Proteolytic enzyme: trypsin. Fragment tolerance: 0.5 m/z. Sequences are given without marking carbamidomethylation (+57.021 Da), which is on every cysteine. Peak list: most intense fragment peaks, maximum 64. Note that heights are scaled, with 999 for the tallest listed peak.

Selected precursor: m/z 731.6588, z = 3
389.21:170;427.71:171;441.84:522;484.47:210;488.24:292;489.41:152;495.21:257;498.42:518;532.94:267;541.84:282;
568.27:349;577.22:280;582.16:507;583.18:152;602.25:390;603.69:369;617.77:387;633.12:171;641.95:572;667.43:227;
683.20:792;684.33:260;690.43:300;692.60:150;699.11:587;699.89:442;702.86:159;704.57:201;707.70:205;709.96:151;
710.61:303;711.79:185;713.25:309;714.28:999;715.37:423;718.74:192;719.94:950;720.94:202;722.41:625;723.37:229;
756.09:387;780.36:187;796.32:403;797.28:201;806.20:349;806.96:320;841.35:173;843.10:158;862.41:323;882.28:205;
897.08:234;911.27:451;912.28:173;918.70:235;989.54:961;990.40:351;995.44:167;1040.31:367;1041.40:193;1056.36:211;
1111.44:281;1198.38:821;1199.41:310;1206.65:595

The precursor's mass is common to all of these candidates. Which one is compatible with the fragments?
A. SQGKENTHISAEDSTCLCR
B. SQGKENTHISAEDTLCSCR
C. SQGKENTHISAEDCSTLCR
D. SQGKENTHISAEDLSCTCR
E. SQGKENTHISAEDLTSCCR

Candidate E. Matched b and y ions by option: 15 for A, 17 for B, 15 for C, 17 for D and 20 for E.

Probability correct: 0.99
Peak assignments: [(495.21, "y3"), (582.16, "y4"), (683.20, "y5"), (796.32, "y6"), (911.27, "y7"), (1040.31, "y8"), (1111.44, "y9"), (1198.38, "y10"), (897.08, "y15^2+"), (989.54, "y17^2+"), (702.86, "y18^3+"), (882.28, "b8"), (441.84, "b8^2+"), (995.44, "b9"), (498.42, "b9^2+"), (541.84, "b10^2+"), (577.22, "b11^2+"), (641.95, "b12^2+"), (699.11, "b13^2+"), (756.09, "b14^2+"), (806.20, "b15^2+"), (532.94, "b10-H2O^2+"), (841.35, "b16-NH3^2+ or b16-H2O^2+"), (583.18, "y4 iso1"), (684.33, "y5 iso1"), (797.28, "y6 iso1"), (912.28, "y7 iso1"), (1041.40, "y8 iso1"), (1199.41, "y10 iso1")]